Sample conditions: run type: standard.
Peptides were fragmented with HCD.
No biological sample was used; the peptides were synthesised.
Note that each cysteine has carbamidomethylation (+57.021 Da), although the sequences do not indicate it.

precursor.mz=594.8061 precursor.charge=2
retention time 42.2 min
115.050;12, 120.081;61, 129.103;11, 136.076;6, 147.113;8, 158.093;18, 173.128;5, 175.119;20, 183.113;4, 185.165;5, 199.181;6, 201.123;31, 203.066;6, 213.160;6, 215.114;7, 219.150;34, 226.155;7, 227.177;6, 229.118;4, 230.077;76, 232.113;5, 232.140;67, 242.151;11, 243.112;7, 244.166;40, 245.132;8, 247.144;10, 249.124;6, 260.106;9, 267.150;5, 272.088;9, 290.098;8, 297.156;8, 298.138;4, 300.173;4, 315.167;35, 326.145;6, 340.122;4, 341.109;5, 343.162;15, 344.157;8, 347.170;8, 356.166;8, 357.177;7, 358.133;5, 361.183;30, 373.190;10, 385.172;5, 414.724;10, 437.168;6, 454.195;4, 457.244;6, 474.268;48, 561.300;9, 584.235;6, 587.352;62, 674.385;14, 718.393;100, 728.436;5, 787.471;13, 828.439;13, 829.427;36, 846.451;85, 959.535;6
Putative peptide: GGDIQMLLEGR
Probability: 99%
Also possible: none close
PTMs: none | Molecular formula: C49H85N15O17S | Mass error: +0.7 ppm | Measured neutral mass: 1187.598 Da | Stretches of unproven order: none
Identified fragments:
115.050;12 [b2], 120.081;61 [?], 129.103;11 [?], 136.076;6 [?], 147.113;8 [?], 158.093;18 [y1-NH3], 173.128;5 [?], 175.119;20 [y1], 183.113;4 [?], 185.165;5 [?], 199.181;6 [internal-LL-CO], 201.123;31 [internal-DI-CO], 203.066;6 [?], 213.160;6 [?], 215.114;7 [y2-NH3], 219.150;34 [?], 226.155;7 [?], 227.177;6 [internal-LL], 229.118;4 [internal-DI], 230.077;76 [b3], 232.113;5 [internal-QM-CO], 232.140;67 [y2], 242.151;11 [internal-IQ], 243.112;7 [?], 244.166;40 [?], 245.132;8 [internal-ML], 247.144;10 [?], 249.124;6 [?], 260.106;9 [internal-QM], 267.150;5 [?], 272.088;9 [?], 290.098;8 [?], 297.156;8 [?], 298.138;4 [?], 300.173;4 [?], 315.167;35 [a4], 326.145;6 [?], 340.122;4 [?], 341.109;5 [?], 343.162;15 [b4], 344.157;8 [y3-NH3], 347.170;8 [?], 356.166;8 [?], 357.177;7 [internal-DIQ], 358.133;5 [?], 361.183;30 [y3], 373.190;10 [internal-IQM], 385.172;5 [?], 414.724;10 [y7-H2O^2], 437.168;6 [?], 454.195;4 [b5-NH3], 457.244;6 [y4-NH3], 474.268;48 [y4], 561.300;9 [?], 584.235;6 [?], 587.352;62 [y5], 674.385;14 [?], 718.393;100 [y6], 728.436;5 [?], 787.471;13 [?], 828.439;13 [?], 829.427;36 [y7-NH3], 846.451;85 [y7], 959.535;6 [y8]
Likely interfering peptide: SDSILLTLDGR, 2+, precursor 595.33. Ions: b2 203.066, b3 290.098, y3 347.170, y5 561.300, y6 674.385, y7 787.471